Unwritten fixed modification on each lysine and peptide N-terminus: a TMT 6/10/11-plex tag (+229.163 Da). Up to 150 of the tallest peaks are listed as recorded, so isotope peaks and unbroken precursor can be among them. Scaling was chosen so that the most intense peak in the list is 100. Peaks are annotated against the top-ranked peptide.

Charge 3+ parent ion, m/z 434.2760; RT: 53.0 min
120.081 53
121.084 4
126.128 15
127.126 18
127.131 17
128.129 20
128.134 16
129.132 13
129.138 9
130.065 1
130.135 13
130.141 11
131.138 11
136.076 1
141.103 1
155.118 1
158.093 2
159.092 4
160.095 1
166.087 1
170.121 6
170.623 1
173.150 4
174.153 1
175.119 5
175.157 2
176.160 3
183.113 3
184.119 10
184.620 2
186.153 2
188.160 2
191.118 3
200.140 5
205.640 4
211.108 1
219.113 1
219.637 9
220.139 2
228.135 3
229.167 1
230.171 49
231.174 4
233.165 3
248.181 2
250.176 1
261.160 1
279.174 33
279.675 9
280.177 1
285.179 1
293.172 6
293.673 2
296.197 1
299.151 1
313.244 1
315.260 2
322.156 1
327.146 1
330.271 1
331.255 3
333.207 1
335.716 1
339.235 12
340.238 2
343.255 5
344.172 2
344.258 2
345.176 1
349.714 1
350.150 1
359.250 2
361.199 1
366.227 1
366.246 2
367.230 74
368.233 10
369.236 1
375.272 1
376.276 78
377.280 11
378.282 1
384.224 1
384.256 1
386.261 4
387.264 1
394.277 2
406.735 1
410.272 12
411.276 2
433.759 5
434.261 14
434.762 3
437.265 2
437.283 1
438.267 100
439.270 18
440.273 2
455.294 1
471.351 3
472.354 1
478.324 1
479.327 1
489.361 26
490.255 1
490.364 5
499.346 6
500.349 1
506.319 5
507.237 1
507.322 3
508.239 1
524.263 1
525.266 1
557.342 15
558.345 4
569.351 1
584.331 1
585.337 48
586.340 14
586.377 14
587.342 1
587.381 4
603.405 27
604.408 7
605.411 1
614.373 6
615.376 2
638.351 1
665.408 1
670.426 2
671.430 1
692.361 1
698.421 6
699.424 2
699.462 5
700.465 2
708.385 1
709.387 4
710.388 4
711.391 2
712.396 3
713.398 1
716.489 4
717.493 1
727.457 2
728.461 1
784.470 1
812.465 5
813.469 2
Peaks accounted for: 438.27 = b2, 376.28 = y1, 367.23 = b1, 120.08 = immonium F, 230.17 = cleaved tag, 585.34 = b3, 603.41 = y3, 489.36 = y2, 128.13 = reporter ion, 439.27 = b2+i, 127.13 = reporter ion, 127.13 = reporter ion, 128.13 = reporter ion, 126.13 = reporter ion, 557.34 = a3, 586.34 = b3+i, 586.38 = y3-NH3, 129.13 = reporter ion, 130.14 = reporter ion, 339.24 = a1, 410.27 = a2, 131.14 = reporter ion, 377.28 = y1+i, 130.14 = reporter ion, 184.12 = b1(2+), 368.23 = b1+i, 219.64 = b2(2+), 129.14 = reporter ion, 604.41 = y3+i, 293.17 = b3(2+), 698.42 = b4, 200.14 = LN-CO internal, 490.36 = y2+i, 812.47 = b5, 699.46 = y4-NH3, 121.08 = immonium F+i, 716.49 = y4, 558.35 = a3+i, 231.17 = cleaved tag+i, 587.38 = y3-NH3+i, 228.14 = LN internal, 471.35 = y2-H2O, 233.17 = FL-CO internal, 191.12 = AF-CO internal, 670.43 = a4, 359.25 = y1-NH3, 813.47 = b5+i, 699.42 = b4+i, 411.28 = a2+i, 700.47 = y4-NH3+i, 293.67 = b3(2+)+i, 220.14 = b2(2+)+i, 184.62 = b1(2+)+i, 340.24 = a1+i, 440.27 = b2+2i, 587.34 = b3+2i, 717.49 = y4+i, 349.71 = b4(2+), 784.47 = a5, 605.41 = y3+2i, 406.74 = b5(2+), 261.16 = FL internal, 671.43 = a4+i, 378.28 = y1+2i, 219.11 = AF internal, 369.24 = b1+2i, 472.35 = y2-H2O+i
Sequence: HAFLNIK - 99%
Modifications: only the fixed ones; Formula: C56[13C]8H103N13[15N]2O13; Bond coverage: 6 of 6; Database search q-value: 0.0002; Order not shown by the fragments: none

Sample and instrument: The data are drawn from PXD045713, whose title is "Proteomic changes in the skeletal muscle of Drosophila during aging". Material from Drosophila melanogaster was analysed. Sample details: run type: fraction series; strain: w1118; material: thorax (skeletal muscle), male; mixed conditions: age 1 week and 8 weeks; fraction: 13. Cleaved with trypsin. For these measurements the instrument was Orbitrap Fusion and fragmentation was done by HCD.